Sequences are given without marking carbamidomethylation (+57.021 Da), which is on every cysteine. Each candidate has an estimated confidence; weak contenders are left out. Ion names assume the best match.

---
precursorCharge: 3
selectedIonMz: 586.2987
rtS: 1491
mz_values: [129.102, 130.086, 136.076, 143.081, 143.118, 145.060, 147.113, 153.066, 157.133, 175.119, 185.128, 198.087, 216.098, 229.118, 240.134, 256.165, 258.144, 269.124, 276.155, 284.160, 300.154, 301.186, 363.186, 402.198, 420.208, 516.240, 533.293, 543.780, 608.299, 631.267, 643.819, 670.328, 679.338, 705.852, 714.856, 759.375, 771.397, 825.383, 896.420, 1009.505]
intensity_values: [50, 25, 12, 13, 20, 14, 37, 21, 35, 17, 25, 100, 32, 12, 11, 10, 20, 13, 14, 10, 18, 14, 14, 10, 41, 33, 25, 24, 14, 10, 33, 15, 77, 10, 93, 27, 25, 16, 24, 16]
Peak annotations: y_1 +K 147.113, y_2 +E 276.155, y_3 +S 363.186, y_4 +G 420.208, y_5 +I 533.293, y_10 2+ 543.780, y_11 2+ +E 608.299, y_12 2+ +A 643.819, y_13 2+ +A 679.338, y_14 2+ +A 714.856, y_15 2+ +L 771.397, b_2 +GS 145.060, b_3 +A 216.098, y_1-H2O 129.102, y_1-NH3 130.086, y_2-H2O 258.144, y_4-H2O 402.198, y_13-H2O 2+ 670.328, y_14-H2O 2+ 705.852, b_3-H2O 198.087, internal-AA 143.081, internal-AL-CO 157.133, internal-AL 185.128, internal-ALA 256.165, internal-EIG 300.154
Peptide: GSALAAAEGRNPEIGSEK, high
Calculated monoisotopic mass: 1755.8751 Da
Error: -0.5 ppm
Explained intensity: 75%
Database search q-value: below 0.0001
Protein: Elongation factor Tu, chloroplastic (TufA, B7GA11)
Residues: 203-220
Precursor neutral mass: 1755.874 Da

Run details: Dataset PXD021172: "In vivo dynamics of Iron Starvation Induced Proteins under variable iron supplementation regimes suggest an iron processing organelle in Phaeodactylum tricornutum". The biological material was derived from Phaeodactylum tricornutum. Digested with trypsin. Tandem mass spectra were obtained on Q Exactive Plus.